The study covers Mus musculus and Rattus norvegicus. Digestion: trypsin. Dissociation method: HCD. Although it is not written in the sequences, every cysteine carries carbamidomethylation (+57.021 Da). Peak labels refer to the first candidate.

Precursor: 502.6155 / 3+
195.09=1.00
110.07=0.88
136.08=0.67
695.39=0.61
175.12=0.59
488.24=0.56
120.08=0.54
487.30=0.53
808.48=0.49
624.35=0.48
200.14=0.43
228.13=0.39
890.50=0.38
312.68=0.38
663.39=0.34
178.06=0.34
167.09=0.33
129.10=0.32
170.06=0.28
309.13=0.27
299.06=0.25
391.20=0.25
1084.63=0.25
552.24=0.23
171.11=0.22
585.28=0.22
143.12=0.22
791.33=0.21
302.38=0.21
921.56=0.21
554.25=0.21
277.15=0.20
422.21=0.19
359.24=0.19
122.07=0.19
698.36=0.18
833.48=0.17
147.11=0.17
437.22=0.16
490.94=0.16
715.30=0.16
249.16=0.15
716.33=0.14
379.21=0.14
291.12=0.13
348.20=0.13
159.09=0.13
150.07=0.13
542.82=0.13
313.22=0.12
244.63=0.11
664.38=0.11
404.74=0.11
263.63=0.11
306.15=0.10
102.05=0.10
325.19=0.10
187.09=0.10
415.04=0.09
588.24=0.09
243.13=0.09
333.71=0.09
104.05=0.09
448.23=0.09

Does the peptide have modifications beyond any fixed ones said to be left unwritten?
No.

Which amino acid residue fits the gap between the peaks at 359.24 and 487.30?
Between the peaks lies a gap of 128.06, matching glutamine (Q), for which the residue mass is 128.06.

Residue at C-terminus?
The residue is arginine (R).

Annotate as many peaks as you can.
175.12,y1
359.24,y3
487.30,y4
624.35,y5
312.68,y5++
695.39,y6
348.20,y6++
808.48,y7
404.74,y7++
921.56,y8
1084.63,y9
542.82,y9++
195.09,b2
309.13,b3
422.21,b4
585.28,b5
698.36,b6
291.12,b3-H2O
167.09,a2
200.14,int NI-CO
228.13,int NI
249.16,int IY-CO
277.15,int IY
379.21,int HQL
391.20,int NIY
110.07,Imm-H
136.08,Imm-Y

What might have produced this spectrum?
{"GHNIYILAHQLAR": 0.99}

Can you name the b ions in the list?
b2, b3, b4, b5 and b6.